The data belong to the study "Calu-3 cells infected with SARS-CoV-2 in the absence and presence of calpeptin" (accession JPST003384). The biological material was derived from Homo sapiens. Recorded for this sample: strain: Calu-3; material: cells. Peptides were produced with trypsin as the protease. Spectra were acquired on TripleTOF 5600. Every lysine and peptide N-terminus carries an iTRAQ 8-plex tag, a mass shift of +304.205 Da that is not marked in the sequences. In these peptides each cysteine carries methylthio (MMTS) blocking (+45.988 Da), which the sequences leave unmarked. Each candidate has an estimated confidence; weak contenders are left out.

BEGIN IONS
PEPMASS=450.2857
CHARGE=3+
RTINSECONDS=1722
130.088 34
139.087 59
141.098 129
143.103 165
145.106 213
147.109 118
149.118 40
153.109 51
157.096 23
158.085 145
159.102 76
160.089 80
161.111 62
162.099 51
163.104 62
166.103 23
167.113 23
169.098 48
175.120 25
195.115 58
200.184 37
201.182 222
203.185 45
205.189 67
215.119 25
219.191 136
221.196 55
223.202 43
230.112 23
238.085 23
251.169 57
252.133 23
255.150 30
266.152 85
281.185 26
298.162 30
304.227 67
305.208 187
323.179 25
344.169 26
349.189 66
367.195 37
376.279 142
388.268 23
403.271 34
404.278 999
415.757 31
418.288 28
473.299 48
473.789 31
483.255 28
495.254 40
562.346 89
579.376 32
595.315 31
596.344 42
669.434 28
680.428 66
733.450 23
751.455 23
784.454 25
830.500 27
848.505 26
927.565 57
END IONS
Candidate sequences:
* VPPATQK - confident
Molecular formula: C47[13C]14H105N15[15N]2O16 | Calculated mass: 1347.8336 Da | Precursor mass error: +1.3 ppm | Intensity explained: 35% | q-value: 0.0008 | Observed mass: 1347.835 Da | Residues whose order the peaks leave open: Q6-K7
Identified fragments: PPAT internal 367.195 | a1+ 376.279 | b1+ 404.278 | y5-H2O++ 415.757 | PPATQ internal 495.254 | y2-NH3+ 562.346 | y2+ 579.376 | b4+ 669.434 | y3+ 680.428 | y4-H2O+ 733.450 | y4+ 751.455 | y5-H2O+ 830.500 | y5+ 848.505 | y6-H2O+ 927.565